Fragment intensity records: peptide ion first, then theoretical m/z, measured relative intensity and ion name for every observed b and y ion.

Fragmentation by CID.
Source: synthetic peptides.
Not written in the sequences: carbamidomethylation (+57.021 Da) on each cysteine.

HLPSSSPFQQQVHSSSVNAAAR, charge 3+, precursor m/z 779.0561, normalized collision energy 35
{246.156, 0.001}[y2] {251.150, 0.071}[b2] {261.637, 0.001}[b5++] {301.174, 0.001}[y6++] {305.153, 0.001}[b6++]
{317.193, 0.001}[y3] {344.690, 0.001}[y7++] {353.680, 0.001}[b7++] {388.206, 0.003}[y8++] {388.230, 0.003}[y4]
{427.214, 0.001}[b8++] {435.235, 0.001}[b4] {491.243, 0.003}[b9++] {500.252, 0.007}[y10++] {502.273, 0.003}[y5]
{522.267, 0.002}[b5] {549.786, 0.001}[y11++] {555.272, 0.001}[b10++] {601.342, 0.004}[y6] {609.299, 0.005}[b6]
{613.815, 0.001}[y12++] {619.302, 0.007}[b11++] {668.836, 0.005}[b12++] {688.374, 0.004}[y7] {706.352, 0.001}[b7]
{737.365, 0.012}[b13++] {741.874, 0.004}[y14++] {775.406, 0.001}[y8] {815.408, 0.002}[y15++] {824.397, 0.002}[b15++]
{853.420, 0.001}[b8] {862.438, 0.015}[y9] {863.935, 0.019}[y16++] {867.913, 0.003}[b16++] {907.451, 0.009}[y17++]
{917.448, 0.002}[b17++] {950.967, 0.011}[y18++] {981.479, 0.001}[b9] {994.483, 0.006}[y19++] {999.497, 0.016}[y10]
{1009.988, 0.001}[b19++] {1043.009, 1.000}[y20++] {1045.506, 0.012}[b20++] {1081.025, 0.002}[b21++] {1098.565, 0.005}[y11]
{1099.551, 0.015}[y21++] {1109.537, 0.001}[b10] {1226.624, 0.003}[y12] {1237.596, 0.001}[b11] {1336.664, 0.003}[b12]
{1354.682, 0.001}[y13] {1482.741, 0.001}[y14] {1629.809, 0.001}[y15] {1726.862, 0.001}[y16]

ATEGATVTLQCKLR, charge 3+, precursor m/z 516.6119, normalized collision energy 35
{173.092, 0.064}[b2] {175.119, 0.004}[y1] {208.653, 0.003}[y3++] {288.203, 0.007}[y2] {302.135, 0.011}[b3]
{352.697, 0.013}[y5++] {359.156, 0.017}[b4] {409.239, 0.012}[y6++] {416.298, 0.017}[y3] {430.193, 0.020}[b5]
{459.763, 0.064}[y7++] {509.297, 0.065}[y8++] {531.241, 0.009}[b6] {559.821, 0.098}[y9++] {576.329, 0.008}[y4]
{595.340, 0.052}[y10++] {623.850, 0.422}[y11++] {630.309, 0.004}[b7] {687.358, 0.008}[b13++] {688.372, 1.000}[y12++]
{704.387, 0.002}[y5] {731.357, 0.004}[b8] {738.896, 0.051}[y13++] {817.471, 0.003}[y6] {844.441, 0.003}[b9]
{918.519, 0.005}[y7] {1132.530, 0.001}[b11]

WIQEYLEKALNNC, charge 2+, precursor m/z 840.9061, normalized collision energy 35
{293.091, 0.144}[y2] {300.171, 0.034}[b2] {360.179, 0.007}[y6++] {407.134, 0.375}[y3] {424.700, 0.002}[y7++]
{428.229, 0.071}[b3] {481.242, 0.002}[y8++] {520.218, 0.132}[y4] {557.272, 0.110}[b4] {581.301, 0.013}[b9++]
{591.255, 0.178}[y5] {627.295, 0.003}[y10++] {637.843, 0.032}[b10++] {691.324, 0.152}[y11++] {694.864, 0.059}[b11++]
{719.350, 0.397}[y6] {720.335, 0.267}[b5] {747.867, 0.021}[y12++] {751.886, 0.353}[b12++] {833.419, 0.041}[b6]
{848.393, 0.150}[y7] {961.477, 0.322}[y8] {962.462, 0.448}[b7] {1090.557, 0.239}[b8] {1124.541, 0.216}[y9]
{1161.594, 0.338}[b9] {1253.583, 0.145}[y10] {1274.678, 1.000}[b10] {1381.642, 0.119}[y11] {1388.721, 0.316}[b11]
{1494.726, 0.003}[y12] {1502.764, 0.070}[b12]

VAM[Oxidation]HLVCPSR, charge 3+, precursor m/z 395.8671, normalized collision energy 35
{171.113, 0.075}[b2] {175.119, 0.027}[y1] {180.106, 0.037}[y3++] {228.107, 0.008}[b4++] {260.121, 0.112}[y4++]
{262.151, 0.027}[y2] {284.649, 0.048}[b5++] {309.655, 0.022}[y5++] {318.148, 0.032}[b3] {334.183, 0.184}[b6++]
{359.204, 0.649}[y3] {366.197, 0.045}[y6++] {414.199, 0.281}[b7++] {434.727, 0.086}[y7++] {455.207, 0.029}[b4]
{506.241, 0.004}[b9++] {508.244, 0.522}[y8++] {519.234, 0.412}[y4] {543.763, 1.000}[y9++] {568.291, 0.123}[b5]
{618.303, 0.049}[y5] {667.360, 0.109}[b6] {731.387, 0.015}[y6] {827.390, 0.014}[b7] {868.446, 0.005}[y7]
{924.443, 0.001}[b8]

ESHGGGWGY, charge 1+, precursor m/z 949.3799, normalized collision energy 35
{354.141, 0.040}[b3] {411.162, 0.060}[b4] {425.182, 0.014}[y3] {468.184, 0.048}[b5] {482.203, 0.002}[y4]
{525.205, 0.126}[b6] {539.225, 0.020}[y5] {596.246, 0.178}[y6] {711.284, 0.844}[b7] {733.305, 1.000}[y7]
{768.306, 0.490}[b8] {820.337, 0.225}[y8]

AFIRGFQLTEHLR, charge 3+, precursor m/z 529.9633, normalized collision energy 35
{175.119, 0.069}[y1] {213.135, 0.112}[y3++] {219.113, 0.102}[b2] {273.163, 0.008}[b5++] {277.656, 0.019}[y4++]
{288.203, 0.222}[y2] {328.180, 0.211}[y5++] {346.698, 0.027}[b6++] {384.722, 0.141}[y6++] {410.727, 0.212}[b7++]
{425.262, 0.450}[y3] {448.751, 0.028}[y7++] {467.269, 0.056}[b8++] {488.298, 0.083}[b4] {517.793, 0.143}[b9++]
{522.285, 0.012}[y8++] {545.319, 0.035}[b5] {550.796, 0.037}[y9++] {554.305, 0.597}[y4] {582.314, 0.021}[b10++]
{628.847, 0.127}[y10++] {650.844, 0.154}[b11++] {655.352, 1.000}[y5] {685.389, 0.819}[y11++] {692.388, 0.156}[b6]
{707.385, 0.131}[b12++] {758.923, 0.151}[y12++] {768.436, 0.369}[y6] {820.446, 0.464}[b7] {896.495, 0.024}[y7]
{933.531, 0.163}[b8] {1034.578, 0.033}[b9] {1100.585, 0.002}[y9] {1163.621, 0.029}[b10]

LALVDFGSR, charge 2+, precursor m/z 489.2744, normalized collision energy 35
{175.119, 0.009}[y1] {185.128, 0.346}[b2] {233.624, 0.001}[y4++] {262.151, 0.035}[y2] {291.138, 0.001}[y5++]
{298.213, 0.331}[b3] {319.172, 0.124}[y3] {397.214, 0.823}[y7++] {397.281, 0.823}[b4] {432.732, 0.014}[y8++]
{466.241, 0.220}[y4] {512.308, 0.115}[b5] {581.268, 1.000}[y5] {659.376, 0.070}[b6] {680.336, 0.745}[y6]
{716.398, 0.029}[b7] {793.420, 0.970}[y7] {803.430, 0.015}[b8] {864.457, 0.088}[y8]

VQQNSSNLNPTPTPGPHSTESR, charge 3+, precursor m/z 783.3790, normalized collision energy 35
{228.134, 0.038}[b2] {246.624, 0.004}[y4++] {262.151, 0.034}[y2] {356.193, 0.029}[b3] {358.670, 0.003}[y6++]
{391.194, 0.007}[y3] {407.196, 0.019}[y7++] {470.236, 0.011}[b4] {484.233, 0.267}[y9++] {492.241, 0.010}[y4]
{534.757, 0.034}[y10++] {557.268, 0.028}[b5] {579.273, 0.022}[y5] {583.283, 0.339}[y11++] {633.807, 0.031}[y12++]
{644.300, 0.044}[b6] {682.334, 0.644}[y13++] {716.332, 0.024}[y6] {739.355, 0.457}[y14++] {758.343, 0.036}[b7]
{795.897, 0.041}[y15++] {813.385, 0.010}[y7] {870.406, 0.027}[y8] {871.427, 0.092}[b8] {896.435, 0.185}[y17++]
{928.948, 0.006}[b18++] {939.951, 0.164}[y18++] {967.459, 0.101}[y9] {979.472, 0.016}[b19++] {985.470, 0.117}[b9]
{1043.993, 0.095}[b20++] {1061.001, 1.000}[y20++] {1068.507, 0.012}[y10] {1082.522, 0.011}[b10] {1125.031, 0.006}[y21++]
{1165.560, 0.168}[y11] {1183.570, 0.059}[b11] {1363.660, 0.018}[y13] {1381.671, 0.045}[b13] {1477.703, 0.003}[y14]
{1535.745, 0.004}[b15]

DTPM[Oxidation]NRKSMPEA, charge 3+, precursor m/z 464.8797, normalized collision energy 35
{217.082, 0.141}[b2] {219.098, 0.002}[y2] {314.135, 0.003}[b3] {316.150, 0.028}[y3] {331.663, 0.051}[y6++]
{409.713, 0.019}[y7++] {430.208, 0.158}[b7++] {447.191, 0.268}[y4] {461.170, 0.004}[b4] {473.724, 0.008}[b8++]
{539.244, 0.043}[b9++] {540.252, 0.055}[y9++] {575.213, 0.353}[b5] {587.771, 0.044}[b10++] {588.779, 1.000}[y10++]
{639.302, 0.020}[y11++] {662.318, 0.028}[y6] {731.314, 0.005}[b6] {818.419, 0.010}[y7] {932.462, 0.001}[y8]
{1079.497, 0.002}[y9]